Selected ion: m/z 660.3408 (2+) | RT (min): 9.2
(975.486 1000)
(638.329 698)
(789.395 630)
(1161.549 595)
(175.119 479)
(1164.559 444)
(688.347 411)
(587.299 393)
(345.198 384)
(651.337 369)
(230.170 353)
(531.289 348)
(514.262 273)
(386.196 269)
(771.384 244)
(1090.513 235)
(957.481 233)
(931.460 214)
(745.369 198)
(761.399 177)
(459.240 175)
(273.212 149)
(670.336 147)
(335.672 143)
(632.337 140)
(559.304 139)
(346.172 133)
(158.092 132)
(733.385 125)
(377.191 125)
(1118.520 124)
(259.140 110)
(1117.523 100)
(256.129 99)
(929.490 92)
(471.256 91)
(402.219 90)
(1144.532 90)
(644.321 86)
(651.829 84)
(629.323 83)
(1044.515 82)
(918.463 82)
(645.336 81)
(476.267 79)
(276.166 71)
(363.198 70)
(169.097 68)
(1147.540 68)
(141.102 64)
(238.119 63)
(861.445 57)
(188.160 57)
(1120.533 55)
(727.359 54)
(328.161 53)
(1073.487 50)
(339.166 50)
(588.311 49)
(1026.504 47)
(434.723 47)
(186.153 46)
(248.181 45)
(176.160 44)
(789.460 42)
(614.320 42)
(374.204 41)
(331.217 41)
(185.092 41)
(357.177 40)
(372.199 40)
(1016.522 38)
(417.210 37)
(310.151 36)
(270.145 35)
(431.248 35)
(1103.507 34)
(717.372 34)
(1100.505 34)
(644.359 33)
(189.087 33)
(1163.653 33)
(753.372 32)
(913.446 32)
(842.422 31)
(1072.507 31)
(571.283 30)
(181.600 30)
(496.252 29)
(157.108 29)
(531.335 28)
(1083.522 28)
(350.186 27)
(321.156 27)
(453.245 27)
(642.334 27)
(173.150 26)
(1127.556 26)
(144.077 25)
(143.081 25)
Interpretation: (tmt)-DGGQTTPASTR [99%]
Modified residues: a TMT 6/10/11-plex tag on the N-terminus; Calculated monoisotopic mass: 1318.6680 Da; Precursor error: -0.7 ppm; Explained intensity: 59%; Measured neutral mass: 1318.667 Da; Order not shown by the fragments: P7-A8
Peak identities: {"y1": 175.12, "y2": 276.17, "y3": 363.20, "y5": 531.29, "y6": 632.34, "y7": 733.39, "y8": 861.45, "y9": 918.46, "y10": 975.49, "b1": 345.20, "b2": 402.22, "b3": 459.24, "b4": 587.30, "b5": 688.35, "b6": 789.40, "b8": 957.48, "b9": 1044.52, "y1-H2O": 157.11, "y1-NH3": 158.09, "y2-NH3": 259.14, "y3-NH3": 346.17, "y4-NH3": 417.21, "y5-NH3": 514.26, "y6-H2O": 614.32, "b5-H2O": 670.34, "b6-H2O": 771.38, "b9-H2O": 1026.50, "b10-H2O": 1127.56, "a3": 431.25, "a4": 559.30, "a6": 761.40, "a8": 929.49, "a9": 1016.52, "precursor-H2O(2+)": 651.34, "precursor-NH3(2+)": 651.83, "internal PA-CO": 141.10, "internal PA": 169.10, "internal ST": 189.09, "internal PAS-H2O": 238.12, "internal PAS": 256.13, "internal TPA": 270.15, "internal TPAS": 357.18, "tag ion": 230.17}

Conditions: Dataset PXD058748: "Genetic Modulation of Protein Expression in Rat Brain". organism=Rattus norvegicus. Sample conditions: material: whole brain. The protease used was trypsin. Spectra from Orbitrap Fusion, fragmentation method HCD.